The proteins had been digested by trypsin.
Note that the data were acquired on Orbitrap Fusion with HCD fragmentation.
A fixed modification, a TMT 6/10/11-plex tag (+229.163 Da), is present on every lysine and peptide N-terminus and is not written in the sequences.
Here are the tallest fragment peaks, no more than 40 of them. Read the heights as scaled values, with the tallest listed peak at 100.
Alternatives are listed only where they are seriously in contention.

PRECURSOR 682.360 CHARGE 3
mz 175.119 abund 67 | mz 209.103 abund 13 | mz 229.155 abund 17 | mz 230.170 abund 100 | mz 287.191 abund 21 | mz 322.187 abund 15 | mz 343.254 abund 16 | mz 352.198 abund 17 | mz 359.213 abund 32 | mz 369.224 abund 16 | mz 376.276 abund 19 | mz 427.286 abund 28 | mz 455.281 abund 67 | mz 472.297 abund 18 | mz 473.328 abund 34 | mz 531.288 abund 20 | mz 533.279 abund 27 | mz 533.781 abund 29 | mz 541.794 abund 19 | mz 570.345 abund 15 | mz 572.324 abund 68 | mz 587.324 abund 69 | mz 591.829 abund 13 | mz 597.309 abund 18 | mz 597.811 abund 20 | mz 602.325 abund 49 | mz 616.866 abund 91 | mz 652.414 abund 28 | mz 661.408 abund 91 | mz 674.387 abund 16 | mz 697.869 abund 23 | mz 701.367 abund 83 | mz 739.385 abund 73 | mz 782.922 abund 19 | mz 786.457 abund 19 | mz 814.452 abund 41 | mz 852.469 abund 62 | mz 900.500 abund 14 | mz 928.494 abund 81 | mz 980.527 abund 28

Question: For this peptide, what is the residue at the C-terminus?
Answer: Arginine [R].

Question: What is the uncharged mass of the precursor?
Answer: M = (m/z − 1.00728) × 3 = 2044.058 Da.

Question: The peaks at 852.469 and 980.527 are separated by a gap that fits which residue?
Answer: The spacing of 128.058 matches glutamine (Q), whose residue mass is 128.059.

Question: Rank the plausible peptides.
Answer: EIDNLNHQLHALQDR (very strong)

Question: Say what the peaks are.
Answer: 230.17 [intact tag] | 701.37 [b4] | 928.49 [b6] | 739.39 [y6] | 587.32 [b3] | 175.12 [y1] | 852.47 [y7] | 602.33 [y5] | 814.45 [b5] | 359.21 [b1] | 533.78 [b7 2+ isotope] | 980.53 [y8] | 533.28 [b7 2+] | 597.81 [b8 2+ isotope] | 531.29 [y4] | 786.46 [a5] | 472.30 [b2] | 597.31 [b8 2+] | 322.19 [LHA internal] | 900.50 [a6] | 209.10 [HA internal]